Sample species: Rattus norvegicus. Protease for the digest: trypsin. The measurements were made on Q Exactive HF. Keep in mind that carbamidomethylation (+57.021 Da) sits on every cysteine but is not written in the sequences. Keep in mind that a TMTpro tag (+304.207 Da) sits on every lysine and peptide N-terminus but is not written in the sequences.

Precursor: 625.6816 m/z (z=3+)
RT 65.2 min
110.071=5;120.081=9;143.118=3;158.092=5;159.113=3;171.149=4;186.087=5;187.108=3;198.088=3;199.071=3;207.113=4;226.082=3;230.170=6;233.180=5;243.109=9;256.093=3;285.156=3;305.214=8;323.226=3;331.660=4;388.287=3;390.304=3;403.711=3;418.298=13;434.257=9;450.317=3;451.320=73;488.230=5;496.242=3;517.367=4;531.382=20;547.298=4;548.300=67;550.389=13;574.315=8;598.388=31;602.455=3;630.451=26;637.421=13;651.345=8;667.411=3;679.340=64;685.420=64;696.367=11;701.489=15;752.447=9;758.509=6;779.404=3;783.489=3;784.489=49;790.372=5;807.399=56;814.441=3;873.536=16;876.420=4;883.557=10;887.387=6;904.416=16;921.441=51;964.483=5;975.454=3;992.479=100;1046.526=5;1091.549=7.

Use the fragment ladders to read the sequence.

The 3+ precursor at m/z 625.6816 corresponds to a neutral mass of 1874.023 Da.

y ladder from the C-terminus, baseline water + proton = 19.018:
y1 451.320: +432.302 = K(+304.21)
y2 598.388: +147.068 = F
y3 685.420: +87.032 = S
y4 784.489: +99.069 = V
y5 883.557: +99.068 = V
MH+ exceeds the last y ion by 991.47, corresponding to a stretch that the mass alone does not identify

For the b series, read from the N-terminus and start from a proton (1.007):
b1 434.257: +433.250 = E with the terminal +304.21
b2 548.300: +114.043 = N
b3 679.340: +131.040 = M
b4 807.399: +128.059 = Q
b5 921.441: +114.042 = N
b6 992.479: +71.038 = A
b7 1091.549: +99.070 = V

The spectrum is assigned to ENMQNAVVSFK, calculated mass 1874.022 Da.

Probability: 99%
Fragment assignments: b6+ 992.48; y1+ 451.32; b2+ 548.30; b3+ 679.34; y3+ 685.42; b4+ 807.40; b5+ 921.44; y4+ 784.49; y2+ 598.39; b5-NH3+ 904.42; y5+ 883.56; b1+ 434.26; imm(F) 120.08; internal QN 243.11; cleaved tag 305.21; a3+ 651.35; b7+ 1091.55; b4-NH3+ 790.37; internal NA 186.09; internal NA-CO 158.09; a6+ 964.48; internal VS-CO 159.11; internal NAV 285.16; internal VS 187.11; b6-NH3+ 975.45; a4+ 779.40; y3-H2O+ 667.41
Probable co-eluting peptide: ILVAGDTM[Oxidation]DSVK, 3+, precursor 625.02. Ions: b2+ 531.38; y2+ 550.39; b3+ 630.45; y3+ 637.42; b4+ 701.49; y4+ 752.45; b5+ 758.51; b6+ 873.54